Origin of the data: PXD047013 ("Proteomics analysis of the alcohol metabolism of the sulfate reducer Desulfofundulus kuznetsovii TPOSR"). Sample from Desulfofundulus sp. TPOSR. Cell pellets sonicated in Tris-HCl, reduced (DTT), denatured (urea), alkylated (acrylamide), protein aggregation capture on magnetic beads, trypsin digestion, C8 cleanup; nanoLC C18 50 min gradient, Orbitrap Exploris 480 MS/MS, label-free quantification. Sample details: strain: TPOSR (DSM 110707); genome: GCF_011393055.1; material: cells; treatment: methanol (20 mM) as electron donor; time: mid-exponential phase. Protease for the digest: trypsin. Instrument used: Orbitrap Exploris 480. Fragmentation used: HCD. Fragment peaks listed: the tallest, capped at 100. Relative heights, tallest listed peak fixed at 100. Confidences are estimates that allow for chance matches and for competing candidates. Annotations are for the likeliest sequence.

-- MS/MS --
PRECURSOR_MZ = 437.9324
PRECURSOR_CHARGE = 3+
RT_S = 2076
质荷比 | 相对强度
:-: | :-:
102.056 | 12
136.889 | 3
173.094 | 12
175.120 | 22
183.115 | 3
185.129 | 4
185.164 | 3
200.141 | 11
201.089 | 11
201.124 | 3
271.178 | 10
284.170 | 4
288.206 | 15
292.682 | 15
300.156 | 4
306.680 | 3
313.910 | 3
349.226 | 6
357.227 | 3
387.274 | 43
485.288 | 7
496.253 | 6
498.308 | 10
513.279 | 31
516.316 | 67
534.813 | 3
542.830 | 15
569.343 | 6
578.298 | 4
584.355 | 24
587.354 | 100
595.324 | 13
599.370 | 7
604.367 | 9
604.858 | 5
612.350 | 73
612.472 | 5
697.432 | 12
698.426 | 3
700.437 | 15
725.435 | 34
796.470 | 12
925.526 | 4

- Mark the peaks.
  175.120 is y1 +R, 288.206 is y2 +I, 387.274 is y3 +V, 516.316 is y4 +E, 587.354 is y5 +A, 700.437 is y6 +L, 542.830 is y9++ +REV, 599.370 is y10++ +I, 513.279 is b4, 612.350 is b5 +V, 306.680 is b5++, 725.435 is b6 +L, 796.470 is b7 +A, 925.526 is b8 +E, 569.343 is b10++ +VI, 271.178 is y2-NH3, 498.308 is y4-H2O, 496.253 is b4-NH3, 595.324 is b5-NH3, 200.141 is a2, 485.288 is a4, 584.355 is a5, 173.094 is internal AE-CO, 185.129 is internal LA, 201.089 is internal AE, 300.156 is internal AEV, 102.056 is imm(E)

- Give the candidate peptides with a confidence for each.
  NIREVLAEVIR
Est. probability: 99%

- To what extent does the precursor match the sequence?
  From the calculated m/z, 437.9296, an error of +6.3 ppm follows.